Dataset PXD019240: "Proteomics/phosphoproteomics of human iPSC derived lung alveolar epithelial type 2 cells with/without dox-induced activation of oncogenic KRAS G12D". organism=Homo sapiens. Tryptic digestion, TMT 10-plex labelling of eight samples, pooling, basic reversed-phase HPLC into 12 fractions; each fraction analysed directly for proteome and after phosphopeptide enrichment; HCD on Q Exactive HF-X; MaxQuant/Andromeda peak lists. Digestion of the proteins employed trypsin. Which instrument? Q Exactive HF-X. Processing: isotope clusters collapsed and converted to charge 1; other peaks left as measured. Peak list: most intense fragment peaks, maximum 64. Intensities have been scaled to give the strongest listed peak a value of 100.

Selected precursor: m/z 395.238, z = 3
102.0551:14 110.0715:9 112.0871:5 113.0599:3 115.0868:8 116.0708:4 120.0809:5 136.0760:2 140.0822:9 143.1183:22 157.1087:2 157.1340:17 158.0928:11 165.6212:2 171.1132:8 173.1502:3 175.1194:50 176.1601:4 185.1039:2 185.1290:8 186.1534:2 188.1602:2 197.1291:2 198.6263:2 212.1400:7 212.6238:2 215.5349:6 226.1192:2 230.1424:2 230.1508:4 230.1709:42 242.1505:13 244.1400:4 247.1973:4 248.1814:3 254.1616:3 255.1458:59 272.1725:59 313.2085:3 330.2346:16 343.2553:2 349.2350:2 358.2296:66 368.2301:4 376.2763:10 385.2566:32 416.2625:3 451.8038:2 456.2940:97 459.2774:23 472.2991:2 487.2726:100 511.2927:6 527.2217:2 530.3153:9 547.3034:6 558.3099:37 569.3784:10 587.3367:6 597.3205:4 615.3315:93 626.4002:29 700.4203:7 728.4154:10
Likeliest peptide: (+229.16)-QEAGLALPR (high)
Modified residues: a TMT 6/10/11-plex tag on the N-terminus; Theoretical neutral mass: 1182.6924 Da; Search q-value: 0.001; Observed mass: 1182.692 Da
Fragment ions:
- y1, 175.1194
- y2, 272.1725
- y3, 385.2566
- y4, 456.2940
- y5, 569.3784
- y6, 626.4002
- b1, 358.2296
- b2, 487.2726
- b3, 558.3099
- b4, 615.3315
- b5, 728.4154
- y1-H2O, 157.1087
- y1-NH3, 158.0928
- y2-H2O, 254.1616
- y2-NH3, 255.1458
- y3-NH3, 368.2301
- b4-H2O, 597.3205
- a1, 330.2346
- a2, 459.2774
- a3, 530.3153
- a4, 587.3367
- a5, 700.4203
- int(GL-CO), 143.1183
- int(LA-CO), 157.1340
- int(GL), 171.1132
- int(LA), 185.1290
- int(AGL), 242.1505
- imm. E, 102.0551
- imm. R-NH3, 112.0871
- intact tag, 230.1709